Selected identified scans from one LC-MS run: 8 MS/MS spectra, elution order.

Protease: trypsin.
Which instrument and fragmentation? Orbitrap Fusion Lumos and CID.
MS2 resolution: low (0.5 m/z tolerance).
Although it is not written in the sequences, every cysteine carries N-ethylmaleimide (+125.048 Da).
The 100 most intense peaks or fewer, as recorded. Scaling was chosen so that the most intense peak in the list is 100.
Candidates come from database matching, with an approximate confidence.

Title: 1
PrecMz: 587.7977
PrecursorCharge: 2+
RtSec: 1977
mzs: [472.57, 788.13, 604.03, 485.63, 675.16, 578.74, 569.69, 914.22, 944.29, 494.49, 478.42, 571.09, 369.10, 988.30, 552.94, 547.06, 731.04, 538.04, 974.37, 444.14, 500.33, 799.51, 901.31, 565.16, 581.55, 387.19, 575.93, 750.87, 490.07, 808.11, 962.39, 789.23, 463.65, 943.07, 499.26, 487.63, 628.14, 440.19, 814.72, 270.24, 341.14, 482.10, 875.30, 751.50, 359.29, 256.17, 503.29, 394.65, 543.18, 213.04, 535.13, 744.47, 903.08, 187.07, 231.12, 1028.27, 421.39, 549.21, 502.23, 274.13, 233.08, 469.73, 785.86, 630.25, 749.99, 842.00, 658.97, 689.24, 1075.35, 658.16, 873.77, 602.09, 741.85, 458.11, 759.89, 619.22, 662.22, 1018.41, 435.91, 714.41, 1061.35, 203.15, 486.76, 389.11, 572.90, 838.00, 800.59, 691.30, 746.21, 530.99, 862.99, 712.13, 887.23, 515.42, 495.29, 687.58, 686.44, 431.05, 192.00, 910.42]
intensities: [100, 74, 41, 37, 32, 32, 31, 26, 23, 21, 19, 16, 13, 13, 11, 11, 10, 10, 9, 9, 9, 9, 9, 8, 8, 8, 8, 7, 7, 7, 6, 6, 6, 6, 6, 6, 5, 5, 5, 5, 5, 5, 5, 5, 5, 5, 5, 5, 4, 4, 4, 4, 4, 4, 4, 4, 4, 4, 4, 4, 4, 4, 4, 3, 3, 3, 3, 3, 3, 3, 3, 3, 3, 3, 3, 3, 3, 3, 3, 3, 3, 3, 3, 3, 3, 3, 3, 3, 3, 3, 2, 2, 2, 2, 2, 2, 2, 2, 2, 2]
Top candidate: ISSVLAGGSCR, firm
Modifications: only the fixed ones | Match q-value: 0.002 | Precursor neutral mass: 1173.581 Da | Order not fixed by the main ion series: S9-R11
Matched peaks: y7 at 788.13; y5 at 604.03; y6 at 675.16; p-H2O^2 at 578.74; b6 at 571.09; b4-H2O at 369.10; y4 at 547.06; y9 at 974.37; y8^2 at 444.14; b5 at 500.33; b4 at 387.19; y3 at 490.07; y7 iso1 at 789.23; b7 at 628.14; b5-H2O at 482.10; y6-NH3 at 658.16; y10 at 1061.35; y8 at 887.23

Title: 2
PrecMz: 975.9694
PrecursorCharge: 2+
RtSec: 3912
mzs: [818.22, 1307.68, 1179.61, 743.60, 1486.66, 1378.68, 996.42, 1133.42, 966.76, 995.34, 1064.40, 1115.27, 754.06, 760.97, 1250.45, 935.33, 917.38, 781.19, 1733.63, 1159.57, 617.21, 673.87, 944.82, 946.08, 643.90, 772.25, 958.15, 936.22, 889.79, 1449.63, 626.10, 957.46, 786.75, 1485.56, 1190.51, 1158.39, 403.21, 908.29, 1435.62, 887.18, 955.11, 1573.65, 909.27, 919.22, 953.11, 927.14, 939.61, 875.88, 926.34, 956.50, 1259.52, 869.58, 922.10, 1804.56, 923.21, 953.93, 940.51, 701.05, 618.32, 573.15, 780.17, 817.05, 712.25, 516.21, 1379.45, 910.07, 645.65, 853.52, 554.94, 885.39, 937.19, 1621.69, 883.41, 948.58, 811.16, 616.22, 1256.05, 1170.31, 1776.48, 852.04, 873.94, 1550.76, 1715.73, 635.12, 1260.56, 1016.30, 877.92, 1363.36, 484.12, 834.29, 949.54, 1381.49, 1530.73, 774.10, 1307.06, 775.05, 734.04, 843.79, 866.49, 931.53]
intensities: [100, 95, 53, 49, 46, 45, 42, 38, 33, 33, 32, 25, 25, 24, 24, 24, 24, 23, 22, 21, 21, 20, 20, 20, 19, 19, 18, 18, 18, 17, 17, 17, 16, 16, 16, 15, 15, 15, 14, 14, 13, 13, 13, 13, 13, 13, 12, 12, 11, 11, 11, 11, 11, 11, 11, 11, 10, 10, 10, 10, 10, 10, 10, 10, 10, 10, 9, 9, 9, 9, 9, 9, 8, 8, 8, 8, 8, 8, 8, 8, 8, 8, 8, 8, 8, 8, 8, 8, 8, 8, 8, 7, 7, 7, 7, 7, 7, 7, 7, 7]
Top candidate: AEEATAAGADFVGSDELVAK, firm
Modifications: none | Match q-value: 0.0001 | Precursor neutral mass: 1949.924 Da | Order not fixed by the main ion series: A1-E2, S14-V18
Matched peaks: y8 at 818.22; y13 at 1307.68; y11 at 1179.61; y14 at 1378.68; b12 at 1133.42; p-H2O^2 at 966.76; y10 at 1064.40; b12-H2O at 1115.27; b9-H2O at 754.06; y12 at 1250.45; y9 at 917.38; b18 at 1733.63; b7 at 643.90; b9 at 772.25; y15 at 1449.63; b7-H2O at 626.10; b13 at 1190.51; b10 at 887.18; y18^2 at 875.88; b14-H2O at 1259.52; b19 at 1804.56; b8 at 701.05; b6 at 573.15; y17 at 1621.69; a7 at 616.22; y16 at 1550.76; b18-H2O at 1715.73; b14-H2O iso1 at 1260.56; b11-H2O at 1016.30; b5-H2O at 484.12; y19-H2O^2 at 931.53

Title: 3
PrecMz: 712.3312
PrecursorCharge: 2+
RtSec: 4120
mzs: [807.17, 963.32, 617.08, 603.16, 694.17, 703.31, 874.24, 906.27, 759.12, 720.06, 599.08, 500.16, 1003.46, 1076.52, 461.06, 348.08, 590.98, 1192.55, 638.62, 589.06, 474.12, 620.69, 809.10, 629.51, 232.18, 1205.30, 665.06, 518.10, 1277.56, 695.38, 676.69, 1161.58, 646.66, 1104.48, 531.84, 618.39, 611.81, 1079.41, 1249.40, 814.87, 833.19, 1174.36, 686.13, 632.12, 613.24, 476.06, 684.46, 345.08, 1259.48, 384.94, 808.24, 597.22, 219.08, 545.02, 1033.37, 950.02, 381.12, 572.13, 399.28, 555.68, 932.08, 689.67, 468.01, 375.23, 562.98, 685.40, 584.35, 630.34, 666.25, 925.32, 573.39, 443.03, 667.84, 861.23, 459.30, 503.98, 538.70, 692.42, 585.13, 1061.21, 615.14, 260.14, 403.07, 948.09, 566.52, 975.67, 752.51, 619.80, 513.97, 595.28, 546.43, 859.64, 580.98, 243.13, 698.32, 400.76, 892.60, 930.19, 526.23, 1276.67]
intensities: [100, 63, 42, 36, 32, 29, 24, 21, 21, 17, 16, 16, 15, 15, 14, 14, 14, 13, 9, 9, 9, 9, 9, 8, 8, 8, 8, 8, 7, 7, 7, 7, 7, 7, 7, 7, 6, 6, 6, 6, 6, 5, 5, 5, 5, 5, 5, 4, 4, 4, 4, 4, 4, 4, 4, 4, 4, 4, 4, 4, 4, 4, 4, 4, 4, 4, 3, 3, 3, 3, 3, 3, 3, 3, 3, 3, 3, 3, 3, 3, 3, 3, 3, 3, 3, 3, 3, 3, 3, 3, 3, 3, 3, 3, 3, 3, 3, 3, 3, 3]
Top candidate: SMELGVSEDMLGR, firm
Modifications: none | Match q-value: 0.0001 | Precursor neutral mass: 1422.648 Da | Order not fixed by the main ion series: S1-M2
Matched peaks: y7 at 807.17; y9 at 963.32; b6 at 617.08; y11^2 at 603.16; p-H2O^2 at 703.31; y8 at 906.27; y6 at 720.06; b6-H2O at 599.08; b5-H2O at 500.16; y10 at 1076.52; b4 at 461.06; b3 at 348.08; y5 at 590.98; b11 at 1192.55; y2 at 232.18; b5 at 518.10; b10 at 1079.41; b12 at 1249.40; b8 at 833.19; b11-H2O at 1174.36; b7-H2O at 686.13; y4 at 476.06; y3 at 345.08; y7 iso1 at 808.24; b2 at 219.08; b4-H2O at 443.03; b10-H2O at 1061.21; b9-H2O at 930.19

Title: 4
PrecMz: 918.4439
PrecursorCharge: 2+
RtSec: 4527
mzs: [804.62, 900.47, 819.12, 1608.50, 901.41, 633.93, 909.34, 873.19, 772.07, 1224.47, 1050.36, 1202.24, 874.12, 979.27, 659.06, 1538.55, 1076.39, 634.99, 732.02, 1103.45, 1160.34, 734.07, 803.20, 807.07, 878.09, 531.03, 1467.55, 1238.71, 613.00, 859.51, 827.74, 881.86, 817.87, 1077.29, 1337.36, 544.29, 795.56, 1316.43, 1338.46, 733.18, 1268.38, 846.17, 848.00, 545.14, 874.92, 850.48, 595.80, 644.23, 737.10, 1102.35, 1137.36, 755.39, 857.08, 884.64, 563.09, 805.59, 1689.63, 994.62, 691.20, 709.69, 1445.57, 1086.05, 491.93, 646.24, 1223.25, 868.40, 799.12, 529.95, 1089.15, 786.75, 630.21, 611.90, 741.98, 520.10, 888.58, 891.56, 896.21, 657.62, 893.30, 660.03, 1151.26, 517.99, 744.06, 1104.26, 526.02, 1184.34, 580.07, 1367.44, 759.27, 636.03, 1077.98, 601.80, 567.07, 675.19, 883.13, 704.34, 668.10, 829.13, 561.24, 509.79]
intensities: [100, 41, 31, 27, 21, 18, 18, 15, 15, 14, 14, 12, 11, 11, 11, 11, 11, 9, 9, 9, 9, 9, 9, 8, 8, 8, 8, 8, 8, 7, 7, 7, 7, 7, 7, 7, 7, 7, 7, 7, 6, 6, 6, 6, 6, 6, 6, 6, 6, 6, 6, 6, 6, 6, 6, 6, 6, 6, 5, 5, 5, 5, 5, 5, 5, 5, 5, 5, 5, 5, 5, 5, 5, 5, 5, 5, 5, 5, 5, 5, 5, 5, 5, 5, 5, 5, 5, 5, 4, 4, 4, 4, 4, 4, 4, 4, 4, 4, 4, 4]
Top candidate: QVPDSASTATAYLCGVK, firm
Modifications: only the fixed ones | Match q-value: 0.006 | Precursor neutral mass: 1834.873 Da | Order not fixed by the main ion series: Q1-V2, P3-S7, C14-K17
Matched peaks: y15^2 at 804.62; y15 at 1608.50; p-H2O^2 at 909.34; y9 at 1050.36; y8 at 979.27; y6 at 807.07; y7 at 878.09; y4 at 531.03; y5 at 644.23; y10 at 1151.26; b6-H2O at 580.07; b7-NH3 at 668.10

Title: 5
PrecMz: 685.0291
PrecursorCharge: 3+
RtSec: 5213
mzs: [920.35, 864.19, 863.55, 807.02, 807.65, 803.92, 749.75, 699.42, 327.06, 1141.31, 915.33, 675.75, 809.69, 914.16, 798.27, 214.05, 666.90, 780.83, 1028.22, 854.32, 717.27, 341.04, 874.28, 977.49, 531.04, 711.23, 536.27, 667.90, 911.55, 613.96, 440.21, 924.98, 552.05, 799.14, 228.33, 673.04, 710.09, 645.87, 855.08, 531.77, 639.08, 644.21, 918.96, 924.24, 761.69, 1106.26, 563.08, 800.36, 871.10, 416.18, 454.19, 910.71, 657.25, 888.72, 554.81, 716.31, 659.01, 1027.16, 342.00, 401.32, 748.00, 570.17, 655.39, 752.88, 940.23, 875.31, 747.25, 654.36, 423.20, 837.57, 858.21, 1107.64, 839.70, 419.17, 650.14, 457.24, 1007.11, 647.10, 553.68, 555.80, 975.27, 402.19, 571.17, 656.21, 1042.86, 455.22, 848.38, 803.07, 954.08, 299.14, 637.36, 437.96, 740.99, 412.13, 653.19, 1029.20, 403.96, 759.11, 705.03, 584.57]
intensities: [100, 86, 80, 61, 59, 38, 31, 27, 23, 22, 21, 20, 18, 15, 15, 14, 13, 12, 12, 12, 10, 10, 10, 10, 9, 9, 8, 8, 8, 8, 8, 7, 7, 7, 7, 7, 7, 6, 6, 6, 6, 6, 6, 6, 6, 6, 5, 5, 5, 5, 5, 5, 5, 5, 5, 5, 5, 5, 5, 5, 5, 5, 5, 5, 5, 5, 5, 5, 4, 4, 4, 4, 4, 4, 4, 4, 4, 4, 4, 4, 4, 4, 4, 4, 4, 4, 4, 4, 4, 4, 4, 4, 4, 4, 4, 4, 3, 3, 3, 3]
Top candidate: VNIIDTPGHVDFTIEVQR, good
Modifications: none | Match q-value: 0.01 | Precursor neutral mass: 2052.065 Da | Order not fixed by the main ion series: P7-T13, E15-R18
Matched peaks: y16^2 at 920.35; y15^2 at 864.19; y14^2 at 807.02; y13^2 at 749.75; y12^2 at 699.42; b3 at 327.06; y14-H2O^2 at 798.27; b2 at 214.05; y7-H2O at 874.28; y17^2 at 977.49; y4 at 531.04; b4 at 440.21; y5 at 644.21; a3 at 299.14

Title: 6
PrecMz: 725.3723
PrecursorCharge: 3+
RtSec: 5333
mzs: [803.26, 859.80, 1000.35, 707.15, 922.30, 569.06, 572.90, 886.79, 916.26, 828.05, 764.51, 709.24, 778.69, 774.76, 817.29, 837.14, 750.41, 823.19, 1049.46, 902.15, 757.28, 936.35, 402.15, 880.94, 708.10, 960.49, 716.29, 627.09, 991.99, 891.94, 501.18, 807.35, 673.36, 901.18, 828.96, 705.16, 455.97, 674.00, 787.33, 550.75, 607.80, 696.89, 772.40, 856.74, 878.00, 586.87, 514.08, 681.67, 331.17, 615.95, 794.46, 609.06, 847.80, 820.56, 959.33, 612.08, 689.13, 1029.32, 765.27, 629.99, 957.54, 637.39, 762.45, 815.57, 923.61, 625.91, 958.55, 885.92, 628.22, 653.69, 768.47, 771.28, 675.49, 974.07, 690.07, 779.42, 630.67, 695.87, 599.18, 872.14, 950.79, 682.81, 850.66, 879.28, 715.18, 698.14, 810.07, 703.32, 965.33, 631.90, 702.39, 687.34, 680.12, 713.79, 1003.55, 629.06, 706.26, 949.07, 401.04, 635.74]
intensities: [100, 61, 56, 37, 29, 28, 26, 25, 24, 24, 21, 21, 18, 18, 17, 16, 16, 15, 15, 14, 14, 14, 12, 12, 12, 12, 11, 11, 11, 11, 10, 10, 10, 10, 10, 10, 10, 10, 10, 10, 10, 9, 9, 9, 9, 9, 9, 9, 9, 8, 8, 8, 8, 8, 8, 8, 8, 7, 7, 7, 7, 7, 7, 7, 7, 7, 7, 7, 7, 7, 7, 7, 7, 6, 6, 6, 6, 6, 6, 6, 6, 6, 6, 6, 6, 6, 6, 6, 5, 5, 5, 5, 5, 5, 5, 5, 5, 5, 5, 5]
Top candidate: AGDVLIGMASSGVHSNGFSLVR, firm
Modifications: none | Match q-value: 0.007 | Precursor neutral mass: 2173.095 Da | Order not fixed by the main ion series: A1-V4, G12-H14, S15-L20
Matched peaks: y16^2 at 803.26; y17^2 at 859.80; b21^2 at 1000.35; b6 at 569.06; y18^2 at 916.26; b9 at 828.05; y14^2 at 709.24; y15^2 at 774.76; b8 at 757.28; b9 iso1 at 828.96; b5 at 455.97; y13^2 at 674.00; y11^2 at 586.87; b20^2 at 950.79; y8 at 879.28

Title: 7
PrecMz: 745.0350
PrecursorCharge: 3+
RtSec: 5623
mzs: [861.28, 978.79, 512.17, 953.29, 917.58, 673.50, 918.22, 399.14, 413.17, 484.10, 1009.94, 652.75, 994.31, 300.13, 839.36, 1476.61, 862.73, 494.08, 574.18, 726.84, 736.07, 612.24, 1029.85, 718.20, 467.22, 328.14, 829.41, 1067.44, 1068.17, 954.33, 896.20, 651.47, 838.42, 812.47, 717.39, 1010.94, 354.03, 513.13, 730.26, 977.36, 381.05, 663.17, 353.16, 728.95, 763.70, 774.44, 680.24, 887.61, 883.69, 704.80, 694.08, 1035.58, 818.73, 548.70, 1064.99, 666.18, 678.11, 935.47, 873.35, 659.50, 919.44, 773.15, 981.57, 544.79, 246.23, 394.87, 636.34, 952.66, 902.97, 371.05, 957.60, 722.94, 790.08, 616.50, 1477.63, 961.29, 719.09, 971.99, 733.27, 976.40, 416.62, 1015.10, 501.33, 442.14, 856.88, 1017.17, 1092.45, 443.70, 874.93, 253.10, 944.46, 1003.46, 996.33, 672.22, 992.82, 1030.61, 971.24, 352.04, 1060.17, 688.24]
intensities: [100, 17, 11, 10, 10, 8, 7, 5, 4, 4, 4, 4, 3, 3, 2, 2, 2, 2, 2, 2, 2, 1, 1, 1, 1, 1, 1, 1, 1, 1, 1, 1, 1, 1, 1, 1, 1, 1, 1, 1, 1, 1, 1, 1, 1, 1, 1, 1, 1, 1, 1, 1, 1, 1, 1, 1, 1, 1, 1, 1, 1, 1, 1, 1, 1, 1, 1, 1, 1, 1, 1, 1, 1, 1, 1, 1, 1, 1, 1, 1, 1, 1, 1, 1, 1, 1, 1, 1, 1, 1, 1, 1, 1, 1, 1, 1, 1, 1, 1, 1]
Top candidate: VDIALPCATQNELHLEDAR, good
Modifications: only the fixed ones | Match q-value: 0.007 | Precursor neutral mass: 2232.083 Da | Order not fixed by the main ion series: V1-D2, P6-D17, A18-R19
Matched peaks: y14^2 at 861.28; b5 at 512.17; y16^2 at 953.29; y15^2 at 917.58; y17^3 at 673.50; b4 at 399.14; y17^2 at 1009.94; b17^2 at 994.31; a3 at 300.13; b13-NH3 at 1476.61; b5 iso1 at 513.13; b13-NH3 iso1 at 1477.63

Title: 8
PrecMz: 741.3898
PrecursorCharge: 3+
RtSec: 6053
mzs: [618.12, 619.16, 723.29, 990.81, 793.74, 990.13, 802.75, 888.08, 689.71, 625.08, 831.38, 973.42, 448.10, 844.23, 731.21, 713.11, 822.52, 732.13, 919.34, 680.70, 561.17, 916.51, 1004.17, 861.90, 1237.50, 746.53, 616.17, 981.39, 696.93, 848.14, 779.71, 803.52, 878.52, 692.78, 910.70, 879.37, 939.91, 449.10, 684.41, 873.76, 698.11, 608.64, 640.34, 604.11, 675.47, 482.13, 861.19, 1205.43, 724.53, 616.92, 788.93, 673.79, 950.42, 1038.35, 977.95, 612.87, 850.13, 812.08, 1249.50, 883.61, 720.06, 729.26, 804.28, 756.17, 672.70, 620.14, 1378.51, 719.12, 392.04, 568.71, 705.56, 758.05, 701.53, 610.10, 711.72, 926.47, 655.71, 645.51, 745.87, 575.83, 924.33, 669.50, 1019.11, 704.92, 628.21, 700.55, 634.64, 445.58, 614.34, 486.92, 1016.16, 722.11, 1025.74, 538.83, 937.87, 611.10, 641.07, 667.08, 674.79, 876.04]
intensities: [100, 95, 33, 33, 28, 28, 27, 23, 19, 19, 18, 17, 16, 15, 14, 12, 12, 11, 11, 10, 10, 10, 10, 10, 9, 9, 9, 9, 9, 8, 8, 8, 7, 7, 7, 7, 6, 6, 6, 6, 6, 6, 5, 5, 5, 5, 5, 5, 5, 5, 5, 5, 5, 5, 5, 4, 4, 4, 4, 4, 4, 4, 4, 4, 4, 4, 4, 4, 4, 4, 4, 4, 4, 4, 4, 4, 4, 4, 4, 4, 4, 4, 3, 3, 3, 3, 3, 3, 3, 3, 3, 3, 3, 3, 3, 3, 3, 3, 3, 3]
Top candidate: IESGIIHVGDEVEILGLGEDK, firm
Modifications: none | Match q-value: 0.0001 | Precursor neutral mass: 2221.148 Da | Order not fixed by the main ion series: I1-E2, S3-I5, I6-V12, E19-K21
Matched peaks: y6 at 618.12; y19^2 at 990.81; b15-H2O^2 at 793.74; b15^2 at 802.75; b17^2 at 888.08; b13^2 at 689.71; b12^2 at 625.08; b8-H2O or b16^2 at 831.38; y9 at 973.42; y4 at 448.10; y8 at 844.23; y7 at 731.21; b16-H2O^2 at 822.52; b13-H2O^2 at 680.70; y5 at 561.17; b18^2 at 916.51; y16^2 at 861.90; b14^2 at 746.53; b12-H2O^2 at 616.17; b19^2 or y19-H2O^2 at 981.39; y4 iso1 at 449.10; b5-H2O at 482.13; b12 at 1249.50; b13 at 1378.51